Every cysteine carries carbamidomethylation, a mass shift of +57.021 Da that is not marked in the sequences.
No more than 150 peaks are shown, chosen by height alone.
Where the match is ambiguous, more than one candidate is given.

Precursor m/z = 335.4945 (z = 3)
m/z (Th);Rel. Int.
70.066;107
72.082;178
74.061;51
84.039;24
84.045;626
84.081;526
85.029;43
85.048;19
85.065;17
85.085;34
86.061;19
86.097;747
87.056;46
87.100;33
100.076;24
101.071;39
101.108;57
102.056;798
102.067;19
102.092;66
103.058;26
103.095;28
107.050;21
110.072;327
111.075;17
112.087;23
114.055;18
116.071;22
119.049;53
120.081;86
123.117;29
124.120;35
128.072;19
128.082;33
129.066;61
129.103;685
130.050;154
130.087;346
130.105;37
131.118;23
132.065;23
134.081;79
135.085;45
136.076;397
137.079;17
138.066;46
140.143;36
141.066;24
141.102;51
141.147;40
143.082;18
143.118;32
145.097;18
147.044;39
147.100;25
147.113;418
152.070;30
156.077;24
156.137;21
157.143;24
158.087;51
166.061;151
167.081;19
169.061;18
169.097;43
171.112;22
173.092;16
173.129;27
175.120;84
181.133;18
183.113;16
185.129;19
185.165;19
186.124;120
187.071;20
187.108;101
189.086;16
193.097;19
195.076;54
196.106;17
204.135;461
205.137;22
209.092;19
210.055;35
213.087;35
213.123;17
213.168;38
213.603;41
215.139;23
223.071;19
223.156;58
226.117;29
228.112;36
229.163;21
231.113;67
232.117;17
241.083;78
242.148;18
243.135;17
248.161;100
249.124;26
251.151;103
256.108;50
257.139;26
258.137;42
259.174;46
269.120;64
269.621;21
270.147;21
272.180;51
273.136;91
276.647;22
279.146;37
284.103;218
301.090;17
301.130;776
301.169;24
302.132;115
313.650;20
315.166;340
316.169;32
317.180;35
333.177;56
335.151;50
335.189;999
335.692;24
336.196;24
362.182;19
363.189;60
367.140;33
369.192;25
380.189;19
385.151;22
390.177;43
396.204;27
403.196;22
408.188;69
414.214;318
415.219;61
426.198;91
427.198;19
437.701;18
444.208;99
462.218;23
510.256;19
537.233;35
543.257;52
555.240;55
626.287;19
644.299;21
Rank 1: YHLEEEGK (99%)
Mods: none
Elemental formula: C44H65N11O16
Error: +0.6 ppm
Bonds covered: 6 of 7
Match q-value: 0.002
From protein: Probable phosphoglycerate kinase (pgk-1, P91427)
Location: 123-130
Protein's organism: Caenorhabditis elegans
Marked peaks:
ion	m/z
y1(2+)	74.061
imm. E-H2O	84.045
imm. K-NH3	84.081
imm. E-H2O isotope	85.048
imm. L/I	86.097
imm. L/I isotope	87.100
imm. K	101.108
imm. E	102.056
imm. E isotope	103.058
imm. H	110.072
imm. H isotope	111.075
y1-H2O	129.103
y1-NH3	130.087
y1-H2O isotope	130.105
imm. Y	136.076
imm. Y isotope	137.079
y1	147.113
y3-H2O(2+)	158.087
internal-EG-H2O	169.061
y2-H2O	186.124
internal-EG	187.071
y2-NH3	187.108
y2	204.135
y2 isotope	205.137
internal-LE-CO	215.139
internal-HL-CO	223.156
internal-LE	243.135
internal-HL	251.151
a2	273.136
b2	301.130
b2 isotope	302.132
y3-H2O	315.166
y3-H2O isotope	316.169
y3	333.177
b3-H2O	396.204
b3	414.214
b3 isotope	415.219
y4-H2O	444.208
y4	462.218
b4	543.257

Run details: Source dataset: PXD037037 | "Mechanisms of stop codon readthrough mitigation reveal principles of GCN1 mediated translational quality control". The study covers Caenorhabditis elegans and Homo sapiens. Protease for the digest: trypsin. How were the spectra acquired? On Q Exactive HF, using HCD.